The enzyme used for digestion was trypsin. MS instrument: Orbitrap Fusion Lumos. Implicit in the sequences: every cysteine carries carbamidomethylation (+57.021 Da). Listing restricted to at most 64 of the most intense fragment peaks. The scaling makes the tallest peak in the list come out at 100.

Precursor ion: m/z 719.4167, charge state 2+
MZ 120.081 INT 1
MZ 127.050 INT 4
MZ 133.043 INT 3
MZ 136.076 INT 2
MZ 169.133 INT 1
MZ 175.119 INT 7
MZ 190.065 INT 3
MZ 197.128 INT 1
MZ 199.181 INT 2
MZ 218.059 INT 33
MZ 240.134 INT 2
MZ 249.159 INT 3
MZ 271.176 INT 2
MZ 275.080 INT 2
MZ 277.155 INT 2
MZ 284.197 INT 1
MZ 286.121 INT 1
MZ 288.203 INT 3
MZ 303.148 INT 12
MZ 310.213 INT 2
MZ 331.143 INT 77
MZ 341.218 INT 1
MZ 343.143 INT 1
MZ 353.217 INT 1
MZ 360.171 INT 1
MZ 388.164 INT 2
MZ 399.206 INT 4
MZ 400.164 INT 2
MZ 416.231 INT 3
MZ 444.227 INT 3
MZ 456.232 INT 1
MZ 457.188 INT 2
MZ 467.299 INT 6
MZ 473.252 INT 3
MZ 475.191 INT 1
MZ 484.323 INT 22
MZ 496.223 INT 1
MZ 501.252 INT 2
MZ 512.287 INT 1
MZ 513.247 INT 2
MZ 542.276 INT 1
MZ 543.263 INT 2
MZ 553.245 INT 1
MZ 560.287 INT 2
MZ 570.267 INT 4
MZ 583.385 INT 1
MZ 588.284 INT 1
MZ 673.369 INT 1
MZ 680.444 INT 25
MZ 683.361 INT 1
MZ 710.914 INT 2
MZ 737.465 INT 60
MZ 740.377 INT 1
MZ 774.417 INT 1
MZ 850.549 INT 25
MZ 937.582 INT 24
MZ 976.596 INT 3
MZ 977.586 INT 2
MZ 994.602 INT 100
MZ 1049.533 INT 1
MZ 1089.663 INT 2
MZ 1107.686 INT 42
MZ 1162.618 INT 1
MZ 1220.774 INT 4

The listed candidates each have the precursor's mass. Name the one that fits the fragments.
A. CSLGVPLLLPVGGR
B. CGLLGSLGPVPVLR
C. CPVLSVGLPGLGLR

B

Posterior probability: 99%
Labelled peaks: {"a1": 133.043, "internal-PV-CO": 169.133, "y1": 175.119, "a2": 190.065, "internal-PV": 197.128, "b2": 218.059, "y2-NH3": 271.176, "internal-GLL": 284.197, "y2": 288.203, "a3": 303.148, "internal-PVL": 310.213, "b3": 331.143, "internal-GLLG": 341.218, "a4": 416.231, "b4": 444.227, "y4-NH3": 467.299, "a5": 473.252, "y4": 484.323, "b5": 501.252, "a6": 560.287, "b6-H2O": 570.267, "b6": 588.284, "y6": 680.444, "y7": 737.465, "b8-H2O": 740.377, "y8": 850.549, "y9": 937.582, "y10-H2O": 976.596, "y10": 994.602, "y11": 1107.686, "y12": 1220.774}